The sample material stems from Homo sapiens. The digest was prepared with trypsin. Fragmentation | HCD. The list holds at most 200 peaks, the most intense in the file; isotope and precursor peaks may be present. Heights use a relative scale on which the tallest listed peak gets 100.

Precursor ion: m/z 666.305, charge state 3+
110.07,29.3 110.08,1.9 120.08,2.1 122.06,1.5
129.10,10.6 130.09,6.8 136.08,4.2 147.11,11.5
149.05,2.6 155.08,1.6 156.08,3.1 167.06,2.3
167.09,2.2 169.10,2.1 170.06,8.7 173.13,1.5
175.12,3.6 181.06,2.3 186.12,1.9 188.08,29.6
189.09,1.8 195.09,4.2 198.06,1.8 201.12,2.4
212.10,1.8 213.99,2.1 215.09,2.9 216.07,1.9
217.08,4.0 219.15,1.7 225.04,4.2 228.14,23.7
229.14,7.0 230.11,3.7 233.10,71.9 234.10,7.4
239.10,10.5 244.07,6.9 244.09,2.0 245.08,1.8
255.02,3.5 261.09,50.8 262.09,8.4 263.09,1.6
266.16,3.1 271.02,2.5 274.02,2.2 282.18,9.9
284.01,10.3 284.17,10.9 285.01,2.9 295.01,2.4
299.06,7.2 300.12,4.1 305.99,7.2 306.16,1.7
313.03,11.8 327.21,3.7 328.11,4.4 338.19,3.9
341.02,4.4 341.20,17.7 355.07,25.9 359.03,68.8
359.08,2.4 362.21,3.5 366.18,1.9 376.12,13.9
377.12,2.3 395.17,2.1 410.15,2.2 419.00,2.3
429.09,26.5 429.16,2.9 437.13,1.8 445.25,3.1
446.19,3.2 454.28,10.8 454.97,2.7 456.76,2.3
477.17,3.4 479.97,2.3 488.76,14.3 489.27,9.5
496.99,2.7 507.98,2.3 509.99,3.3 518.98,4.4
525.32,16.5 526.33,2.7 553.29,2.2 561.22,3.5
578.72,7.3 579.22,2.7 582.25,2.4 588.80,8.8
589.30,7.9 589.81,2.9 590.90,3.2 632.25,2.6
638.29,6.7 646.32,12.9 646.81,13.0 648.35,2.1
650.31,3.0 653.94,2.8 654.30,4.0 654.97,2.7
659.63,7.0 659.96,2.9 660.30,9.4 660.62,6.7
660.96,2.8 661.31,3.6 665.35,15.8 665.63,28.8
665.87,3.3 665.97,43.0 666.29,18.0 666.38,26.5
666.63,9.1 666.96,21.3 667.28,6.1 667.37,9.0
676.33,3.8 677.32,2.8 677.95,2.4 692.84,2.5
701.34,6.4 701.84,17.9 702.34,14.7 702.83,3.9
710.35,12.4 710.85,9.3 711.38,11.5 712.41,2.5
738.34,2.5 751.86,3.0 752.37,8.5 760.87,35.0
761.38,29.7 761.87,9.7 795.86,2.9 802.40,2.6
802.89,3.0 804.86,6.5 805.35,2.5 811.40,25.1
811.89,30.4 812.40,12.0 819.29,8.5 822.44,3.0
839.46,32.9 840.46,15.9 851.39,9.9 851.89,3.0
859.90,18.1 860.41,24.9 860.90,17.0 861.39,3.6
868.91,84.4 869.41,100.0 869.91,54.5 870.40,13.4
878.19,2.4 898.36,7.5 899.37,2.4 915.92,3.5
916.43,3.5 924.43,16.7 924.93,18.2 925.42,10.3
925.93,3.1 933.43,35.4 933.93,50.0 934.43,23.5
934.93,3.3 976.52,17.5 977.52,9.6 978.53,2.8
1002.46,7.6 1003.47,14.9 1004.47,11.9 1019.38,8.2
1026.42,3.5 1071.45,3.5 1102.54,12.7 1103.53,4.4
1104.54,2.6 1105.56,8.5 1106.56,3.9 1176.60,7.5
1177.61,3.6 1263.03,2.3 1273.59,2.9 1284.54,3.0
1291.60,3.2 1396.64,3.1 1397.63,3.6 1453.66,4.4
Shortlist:
* MEDTTQDAEHGAWALGHK, 0.99
Modifications: none
Backbone bonds with an ion: 15 of 17
Organism: Homo sapiens
Residues whose order the peaks leave open: G11-W13
Assigned peaks:
* 110.07 = imm H
* 129.10 = y1-H2O+
* 130.09 = y1-NH3+
* 147.11 = y1+
* 167.09 = int. HG-CO
* 189.09 = int. DT-CO
* 195.09 = int. HG
* 212.10 = int. TQ-H2O
* 217.08 = int. DT
* 230.11 = int. TQ
* 233.10 = a2+
* 234.10 = a2+ iso1
* 244.09 = int. QD
* 245.08 = int. ED
* 261.09 = b2+
* 262.09 = b2+ iso1
* 263.09 = b2+ iso2
* 266.16 = y2-H2O+
* 284.17 = y2+
* 341.20 = y3+
* 376.12 = b3+
* 377.12 = b3+ iso1
* 395.17 = int. AEHG
* 446.19 = int. DTTQ
* 454.28 = y4+
* 477.17 = b4+
* 488.76 = y9++
* 489.27 = y9++ iso1
* 525.32 = y5+
* 526.33 = y5+ iso1
* 553.29 = y10++
* 588.80 = y11++
* 589.30 = y11++ iso1
* 589.81 = y11++ iso2
* 646.32 = y12++
* 646.81 = y12++ iso1
* 660.30 = parent-H2O+++
* 701.34 = y13-H2O++
* 701.84 = y13-NH3++
* 702.34 = y13-NH3++ iso1
* 710.35 = y13++
* 710.85 = y13++ iso1
* 751.86 = y14-H2O++
* 760.87 = y14++
* 761.38 = y14++ iso1
* 802.40 = y15-H2O++
* 802.89 = y15-H2O++ iso1
* 811.40 = y15++
* 811.89 = y15++ iso1
* 812.40 = y15++ iso2
* 822.44 = y8-NH3+
* 839.46 = y8+
* 859.90 = y16-H2O++
* 860.41 = y16-H2O++ iso1
* 860.90 = y16-H2O++ iso2
* 868.91 = y16++
* 869.41 = y16++ iso1
* 869.91 = y16++ iso2
* 870.40 = y16++ iso3
* 924.43 = y17-H2O++
* 924.93 = y17-H2O++ iso1
* 933.43 = y17++
* 933.93 = y17++ iso1
* 934.43 = y17++ iso2
* 934.93 = y17++ iso3
* 976.52 = y9+
* 977.52 = y9+ iso1
* 1105.56 = y10+
* 1106.56 = y10+ iso1
* 1176.60 = y11+
* 1177.61 = y11+ iso1